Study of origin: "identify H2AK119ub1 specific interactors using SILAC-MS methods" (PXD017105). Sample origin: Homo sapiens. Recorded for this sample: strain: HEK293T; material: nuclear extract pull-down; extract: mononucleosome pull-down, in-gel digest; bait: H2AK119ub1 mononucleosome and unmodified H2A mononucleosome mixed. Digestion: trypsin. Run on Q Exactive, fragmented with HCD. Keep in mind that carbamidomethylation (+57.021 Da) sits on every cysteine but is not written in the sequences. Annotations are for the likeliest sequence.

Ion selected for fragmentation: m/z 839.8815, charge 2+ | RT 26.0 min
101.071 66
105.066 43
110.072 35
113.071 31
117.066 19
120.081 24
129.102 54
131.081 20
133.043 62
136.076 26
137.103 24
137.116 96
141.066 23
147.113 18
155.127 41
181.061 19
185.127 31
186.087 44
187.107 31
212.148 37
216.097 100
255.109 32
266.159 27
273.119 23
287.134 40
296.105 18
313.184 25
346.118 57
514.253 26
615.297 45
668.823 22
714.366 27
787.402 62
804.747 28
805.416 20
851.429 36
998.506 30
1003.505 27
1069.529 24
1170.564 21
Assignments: 137.116 [y1-H2O+], 101.071 [Imm-Q], 133.043 [Imm-C(cam)], 346.118 [b3+], 615.297 [y5+], 186.087 [b2+], 155.127 [y1+], 851.429 [y7+], 110.072 [Imm-H], 998.506 [y8+], 266.159 [y2-NH3+], 714.366 [y6+], 136.076 [Imm-Y], 514.253 [y4+], 120.081 [Imm-F], 1069.529 [y9+], 1170.564 [y10+]
Likeliest peptide: ANCYTAFHVTCAQK(+8) (99%)
Modified residues: a heavy SILAC label on K14; Theoretical neutral mass: 1677.7483 Da; Precursor error: +0.1 ppm; Protein match: Bromodomain-containing protein 1 (BRD1, O95696); Taxon: Homo sapiens; Measured neutral mass: 1677.748 Da